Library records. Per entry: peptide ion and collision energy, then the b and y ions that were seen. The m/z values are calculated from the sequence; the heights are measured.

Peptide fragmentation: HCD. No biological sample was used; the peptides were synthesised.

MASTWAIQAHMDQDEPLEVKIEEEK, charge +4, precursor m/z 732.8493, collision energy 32
1) 147.113   638 [y1]
2) 203.085   738 [b2]
3) 276.155   349 [y2]
4) 290.117   201 [b3]
5) 391.165   137 [b4]
6) 437.748   210 [y7²⁺]
7) 534.241   246 [y4]
8) 607.337   999 [y10²⁺]
9) 647.325   440 [y5]
10) 671.859   241 [y11²⁺]
11) 729.372   130 [y12²⁺]
12) 761.365   284 [b7]
13) 775.420   460 [y6]
14) 784.718   270 [y20³⁺]
15) 846.744   347 [y21³⁺]
16) 880.427   274 [y22³⁺]
17) 909.437   264 [y23³⁺]
18) 916.435   292 [y15²⁺]
19) 984.965   313 [y16²⁺]
20) 1003.531   464 [y8]
21) 1020.483   258 [y17²⁺]
22) 1084.512   174 [y18²⁺]
23) 1141.054   150 [y19²⁺]
24) 1141.533   400 [b20²⁺]
25) 1176.573   306 [y20²⁺]
26) 1213.667   384 [y10]

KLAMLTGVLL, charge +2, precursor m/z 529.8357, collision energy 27
1) 132.102   270 [y1]
2) 242.186   7 [b2]
3) 245.186   426 [y2]
4) 313.223   15 [b3]
5) 329.701   2 [b6²⁺]
6) 344.254   3 [y3]
7) 358.212   17 [b7²⁺]
8) 401.276   8 [y4]
9) 407.746   80 [b8²⁺]
10) 444.264   29 [b4]
11) 464.288   34 [b9²⁺]
12) 557.348   55 [b5]
13) 658.396   46 [b6]
14) 715.417   223 [b7]
15) 746.448   3 [y7]
16) 814.486   999 [b8]
17) 817.485   2 [y8]
18) 927.570   430 [b9]

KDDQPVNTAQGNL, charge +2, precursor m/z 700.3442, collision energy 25
1) 132.102   28 [y1]
2) 244.129   49 [b2]
3) 246.145   273 [y2]
4) 303.166   285 [y3]
5) 359.156   80 [b3]
6) 431.225   381 [y4]
7) 449.717   78 [b8²⁺]
8) 485.235   193 [b9²⁺]
9) 487.215   839 [b4]
10) 502.262   181 [y5]
11) 549.265   185 [b10²⁺]
12) 577.775   217 [b11²⁺]
13) 584.267   43 [b5]
14) 603.310   201 [y6]
15) 634.797   319 [b12²⁺]
16) 683.336   999 [b6]
17) 717.353   213 [y7]
18) 797.379   330 [b7]
19) 898.427   282 [b8]
20) 913.474   681 [y9]
21) 969.464   719 [b9]
22) 1097.522   630 [b10]
23) 1154.544   248 [b11]
24) 1268.587   42 [b12]

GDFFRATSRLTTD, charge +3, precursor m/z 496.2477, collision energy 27
1) 134.045   190 [y1]
2) 173.056   120 [b2]
3) 235.092   49 [y2]
4) 312.150   3 [b5²⁺]
5) 320.124   16 [b3]
6) 336.140   5 [y3]
7) 347.669   4 [b6²⁺]
8) 398.193   7 [b7²⁺]
9) 510.775   76 [y9²⁺]
10) 519.759   24 [b9²⁺]
11) 576.301   25 [b10²⁺]
12) 584.309   477 [y10²⁺]
13) 605.325   25 [y5]
14) 626.825   132 [b11²⁺]
15) 657.844   999 [y11²⁺]
16) 677.349   166 [b12²⁺]
17) 692.357   66 [y6]
18) 694.331   10 [b6]
19) 715.357   26 [y12²⁺]
20) 793.405   18 [y7]
21) 864.442   19 [y8]

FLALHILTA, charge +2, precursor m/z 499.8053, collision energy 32
1) 191.103   999 [y2]
2) 261.160   692 [b2]
3) 291.674   80 [b5²⁺]
4) 332.197   181 [b3]
5) 348.216   144 [b6²⁺]
6) 404.758   21 [b7²⁺]
7) 417.271   60 [y4]
8) 445.281   63 [b4]
9) 455.281   14 [b8²⁺]
10) 554.330   484 [y5]
11) 582.340   718 [b5]
12) 667.414   277 [y6]
13) 695.424   807 [b6]
14) 738.451   683 [y7]
15) 808.508   322 [b7]
16) 851.535   184 [y8]
17) 909.556   41 [b8]

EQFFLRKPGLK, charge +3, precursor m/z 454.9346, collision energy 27
1) 147.113   73 [y1]
2) 207.639   26 [y4²⁺]
3) 258.108   28 [b2]
4) 260.197   12 [y2]
5) 271.687   4 [y5²⁺]
6) 317.218   17 [y3]
7) 349.737   68 [y6²⁺]
8) 405.177   3 [b3]
9) 406.279   224 [y7²⁺]
10) 414.271   111 [y4]
11) 479.813   580 [y8²⁺]
12) 542.366   17 [y5]
13) 553.348   999 [y9²⁺]
14) 617.377   60 [y10²⁺]
15) 698.467   5 [y6]
16) 811.551   8 [y7]
17) 958.620   3 [y8]

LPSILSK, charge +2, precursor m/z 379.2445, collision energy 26
1) 147.113   39 [y1]
2) 211.144   76 [b2]
3) 234.145   83 [y2]
4) 298.176   60 [b3]
5) 322.703   999 [y6²⁺]
6) 347.229   106 [y3]
7) 411.260   53 [b4]
8) 460.313   64 [y4]
9) 547.345   325 [y5]
10) 644.398   535 [y6]

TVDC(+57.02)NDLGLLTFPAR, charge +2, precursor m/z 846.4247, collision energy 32
1) 175.119   410 [y1]
2) 201.123   467 [b2]
3) 246.156   43 [y2]
4) 316.150   146 [b3]
5) 343.209   788 [y3]
6) 476.181   44 [b4]
7) 490.277   459 [y4]
8) 590.224   47 [b5]
9) 591.325   492 [y5]
10) 704.409   600 [y6]
11) 705.251   58 [b6]
12) 817.493   203 [y7]
13) 874.515   999 [y8]
14) 987.599   371 [y9]
15) 1102.625   391 [y10]
16) 1216.668   229 [y11]
17) 1376.699   160 [y12]
18) 1491.726   358 [y13]

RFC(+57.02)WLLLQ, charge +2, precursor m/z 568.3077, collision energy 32
1) 147.076   830 [y1]
2) 260.160   419 [y2]
3) 304.177   8 [b2]
4) 325.647   66 [b4²⁺]
5) 382.189   32 [b5²⁺]
6) 464.207   60 [b3]
7) 650.287   223 [b4]
8) 763.371   619 [b5]
9) 832.439   11 [y6]
10) 876.455   999 [b6]
11) 989.539   394 [b7]